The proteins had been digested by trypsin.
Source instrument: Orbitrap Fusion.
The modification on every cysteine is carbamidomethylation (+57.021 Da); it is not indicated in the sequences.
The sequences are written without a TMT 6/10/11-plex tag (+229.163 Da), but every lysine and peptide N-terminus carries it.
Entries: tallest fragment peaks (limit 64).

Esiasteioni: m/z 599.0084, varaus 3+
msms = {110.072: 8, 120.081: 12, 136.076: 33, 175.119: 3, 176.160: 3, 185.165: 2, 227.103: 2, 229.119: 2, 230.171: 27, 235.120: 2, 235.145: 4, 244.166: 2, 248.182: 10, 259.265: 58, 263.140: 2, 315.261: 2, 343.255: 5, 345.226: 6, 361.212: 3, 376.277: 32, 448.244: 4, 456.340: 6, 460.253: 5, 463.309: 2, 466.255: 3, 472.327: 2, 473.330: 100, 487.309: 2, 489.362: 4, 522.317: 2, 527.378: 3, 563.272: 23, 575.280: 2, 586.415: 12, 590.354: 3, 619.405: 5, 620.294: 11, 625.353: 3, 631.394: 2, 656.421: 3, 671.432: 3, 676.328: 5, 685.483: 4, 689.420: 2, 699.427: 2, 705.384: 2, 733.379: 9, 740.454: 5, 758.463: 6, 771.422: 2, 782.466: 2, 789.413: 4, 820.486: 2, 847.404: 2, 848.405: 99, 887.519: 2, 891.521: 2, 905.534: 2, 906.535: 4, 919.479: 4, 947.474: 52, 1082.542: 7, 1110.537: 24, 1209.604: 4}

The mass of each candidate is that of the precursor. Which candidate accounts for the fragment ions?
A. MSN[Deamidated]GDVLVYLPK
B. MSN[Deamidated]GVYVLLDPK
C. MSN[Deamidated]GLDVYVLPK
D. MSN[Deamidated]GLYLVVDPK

Candidate C. The b and y ion matches total 9 for A, 6 for B, 13 for C and 7 for D.

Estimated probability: 0.99
Fragment assignments:
- 376.277: y1
- 473.330: y2
- 586.415: y3
- 685.483: y4
- 361.212: b1
- 448.244: b2
- 563.272: b3
- 620.294: b4
- 733.379: b5
- 848.405: b6
- 947.474: b7
- 1110.537: b8
- 1209.604: b9
- 705.384: a5
- 919.479: a7
- 1082.542: a8
- 229.119: internal-LD
- 235.145: internal-VY-CO
- 263.140: internal-VY
- 136.076: imm(Y)
- 230.171: intact tag